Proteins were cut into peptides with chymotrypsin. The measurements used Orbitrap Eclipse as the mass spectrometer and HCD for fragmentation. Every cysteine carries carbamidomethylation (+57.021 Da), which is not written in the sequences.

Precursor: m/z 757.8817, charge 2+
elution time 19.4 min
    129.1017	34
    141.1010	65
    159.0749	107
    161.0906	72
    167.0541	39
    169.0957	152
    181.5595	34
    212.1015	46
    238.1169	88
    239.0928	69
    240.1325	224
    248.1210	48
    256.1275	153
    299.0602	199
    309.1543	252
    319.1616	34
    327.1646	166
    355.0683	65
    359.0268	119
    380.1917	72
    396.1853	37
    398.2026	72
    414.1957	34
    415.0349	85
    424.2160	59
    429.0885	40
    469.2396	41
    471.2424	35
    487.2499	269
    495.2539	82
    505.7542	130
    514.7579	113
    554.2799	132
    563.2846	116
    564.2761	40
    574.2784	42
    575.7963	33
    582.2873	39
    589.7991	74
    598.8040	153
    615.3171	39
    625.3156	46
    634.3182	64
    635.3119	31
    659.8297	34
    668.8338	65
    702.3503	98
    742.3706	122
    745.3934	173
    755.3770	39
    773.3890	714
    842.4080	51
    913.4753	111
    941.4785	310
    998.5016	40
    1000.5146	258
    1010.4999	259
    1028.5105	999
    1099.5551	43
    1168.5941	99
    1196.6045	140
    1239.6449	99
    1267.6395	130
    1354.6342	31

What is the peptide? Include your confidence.
SVGRQSSAPASPAASAA - confident, 99%

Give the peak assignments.
- int(SA), 159.0749
- y2, 161.0906
- b2-18, 169.0957
- int(SAP-18), 238.1169
- int(APA), 240.1325
- y3, 248.1210
- int(SAP), 256.1275
- y4, 319.1616
- int(SAPA), 327.1646
- int(PAASA), 398.2026
- int(PASPA), 424.2160
- y6-18, 469.2396
- b10(2+), 471.2424
- y6, 487.2499
- int(PASPAA), 495.2539
- b11-18(2+), 505.7542
- b11(2+), 514.7579
- b12-18(2+), 554.2799
- b12(2+), 563.2846
- y7, 574.2784
- b13-18(2+), 589.7991
- b13(2+), 598.8040
- b6, 615.3171
- b14-18(2+), 625.3156
- b14(2+), 634.3182
- b15-18(2+), 668.8338
- b7, 702.3503
- y9, 742.3706
- a8, 745.3934
- b8-18, 755.3770
- b8, 773.3890
- b10, 941.4785
- a11, 1000.5146
- b11-18, 1010.4999
- b11, 1028.5105
- b13, 1196.6045
- a14, 1239.6449
- b14, 1267.6395

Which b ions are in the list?
b6, b7, b8, b10, b11, b12, b13 and b14.